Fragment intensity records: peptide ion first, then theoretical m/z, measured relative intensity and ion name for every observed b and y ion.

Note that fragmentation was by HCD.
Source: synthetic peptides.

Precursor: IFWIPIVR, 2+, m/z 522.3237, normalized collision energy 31
175.12 4 y1
242.67 4 y4++
261.16 21 b2
447.24 16 b3
484.32 81 y4
560.32 1 b4
597.41 29 y5
783.49 100 y6
930.56 14 y7

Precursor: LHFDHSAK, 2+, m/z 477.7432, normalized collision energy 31
147.11 26 y1
218.15 11 y2
251.15 64 b2
305.18 10 y3
369.17 3 b6++
398.22 9 b3
421.20 100 y7++
442.24 23 y4
557.27 11 y5
650.30 3 b5
704.34 73 y6
808.37 2 b7
841.40 13 y7

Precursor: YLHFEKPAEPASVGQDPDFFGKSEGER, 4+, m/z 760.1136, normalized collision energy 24
175.12 5 y1
277.15 4 b2
353.18 2 y6++
361.18 6 y3
381.69 4 y7++
414.21 31 b3
455.22 5 y8++
458.24 1 b7++
490.23 2 y4
493.76 3 b8++
528.76 20 y9++
556.59 2 y15+++
558.28 30 b9++
561.28 7 b4
577.26 13 y5
585.60 2 y16+++
586.27 2 y10++
606.81 8 b10++
634.80 100 y11++
641.63 66 y18+++
684.65 2 y19+++
685.84 16 b12++
690.32 10 b5
692.31 12 y12++
705.35 3 y6
735.37 16 b13++
740.68 5 y21+++
756.34 23 y13++
762.37 16 y7
763.89 5 b14++
783.38 4 y22+++
784.85 68 y14++
818.42 7 b6
826.39 6 y23+++
827.91 3 b15++
834.39 19 y15++
875.41 18 y24+++
877.90 36 y16++
885.43 24 b16++
909.44 9 y8
913.42 12 y17++
921.10 14 y25+++
961.95 40 y18++
986.51 4 b8
991.47 7 b18++
1056.51 5 y9
1065.00 2 b19++
1110.51 5 y21++
1115.55 27 b9
1138.54 1 b20++
1171.54 1 y10
1268.59 9 y11
1283.64 2 b11
1383.62 2 y12
1568.70 1 y14

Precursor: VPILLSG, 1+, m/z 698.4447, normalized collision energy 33
163.07 7 y2
197.13 60 b2
276.16 4 y3
310.21 78 b3
389.24 7 y4
423.30 100 b4
536.38 28 b5
599.38 14 y6
623.41 7 b6

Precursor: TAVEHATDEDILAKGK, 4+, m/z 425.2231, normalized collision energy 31
147.11 10 y1
173.09 39 b2
202.14 1 y4++
204.13 40 y2
258.68 16 y5++
269.63 3 b5++
272.16 1 b3
315.22 11 y6++
332.23 30 y3
372.73 2 y7++
403.27 94 y4
413.19 4 b8++
433.23 6 y12+++
494.77 3 y9++
509.27 7 y14+++
516.35 100 y5
532.95 3 y15+++
535.23 5 b10++
538.26 9 b5
545.29 4 y10++
580.81 6 y11++
609.30 8 b6
629.43 15 y6
649.34 11 y12++
710.35 1 b7
713.86 1 y13++
744.46 8 y7
825.37 4 b8
873.50 4 y8
954.42 1 b9
988.53 2 y9
1069.44 15 b10
1089.58 2 y10
1160.62 1 y11

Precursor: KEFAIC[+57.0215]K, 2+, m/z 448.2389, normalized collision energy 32
147.11 25 y1
258.14 10 b2
307.14 100 y2
405.21 3 b3
420.23 27 y3
476.25 10 b4
491.26 21 y4
589.33 13 b5
638.33 55 y5
749.37 15 b6
767.38 51 y6

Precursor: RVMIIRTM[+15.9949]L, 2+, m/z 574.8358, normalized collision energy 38
132.10 19 y1
256.18 12 b2
279.14 6 y2
385.25 75 b6++
387.22 25 b3
435.77 25 b7++
500.30 100 b4
509.29 31 b8++
613.39 81 b5
649.37 12 y5
893.49 19 y7
992.56 12 y8

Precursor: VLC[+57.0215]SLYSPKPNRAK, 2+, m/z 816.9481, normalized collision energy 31
147.11 4 y1
213.16 20 b2
373.19 23 b3
374.25 4 y3
405.75 3 y7++
449.27 3 y8++
460.22 18 b4
488.29 3 y4
530.80 5 y9++
573.31 13 b5
585.35 65 y5
587.34 6 y10++
630.86 11 y11++
708.38 8 b12++
710.87 63 y12++
713.44 7 y6
736.37 7 b6
743.90 4 b13++
767.41 27 y13++
810.49 100 y7
823.40 8 b7
897.53 92 y8
1060.59 81 y9
1173.67 18 y10
1260.71 29 y11
1420.74 23 y12

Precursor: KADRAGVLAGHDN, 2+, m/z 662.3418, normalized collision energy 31
133.06 1 y1
248.09 4 y2
315.17 6 b3
385.15 18 y3
442.17 20 y4
471.27 4 b4
505.26 6 y10++
513.21 15 y5
538.80 48 b11++
596.32 100 b12++
598.29 8 y12++
626.29 9 y6
698.39 13 b7
811.48 20 b8
853.42 4 y9
882.52 30 b9
939.54 29 b10
1009.52 5 y10
1076.60 3 b11
1124.54 3 y11

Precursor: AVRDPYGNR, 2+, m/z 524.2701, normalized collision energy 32
171.11 8 b2
175.12 33 y1
327.21 9 b3
346.18 3 y3
442.24 78 b4
509.25 3 y4
606.30 100 y5
702.36 8 b6
721.33 13 y6
759.38 5 b7
873.42 13 b8

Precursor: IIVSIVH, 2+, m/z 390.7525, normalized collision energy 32
156.08 100 y1
227.18 17 b2
255.15 44 y2
368.23 6 y3
413.28 2 b4
455.26 20 y4
554.33 30 y5
667.41 6 y6

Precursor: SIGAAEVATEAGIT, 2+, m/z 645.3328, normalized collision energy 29
120.07 100 y1
201.12 59 b2
233.15 32 y2
258.14 34 b3
329.18 12 b4
400.22 17 b5
490.25 11 y5
529.26 49 b6
628.33 30 b7
699.37 17 b8
929.46 26 b10
1000.49 16 b11
1057.52 73 b12

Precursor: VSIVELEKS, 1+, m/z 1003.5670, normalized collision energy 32
187.11 12 b2
234.14 68 y2
300.19 100 b3
363.19 26 y3
399.26 72 b4
476.27 60 y4
528.30 84 b5
605.31 49 y5
641.39 35 b6
704.38 28 y6
770.43 19 b7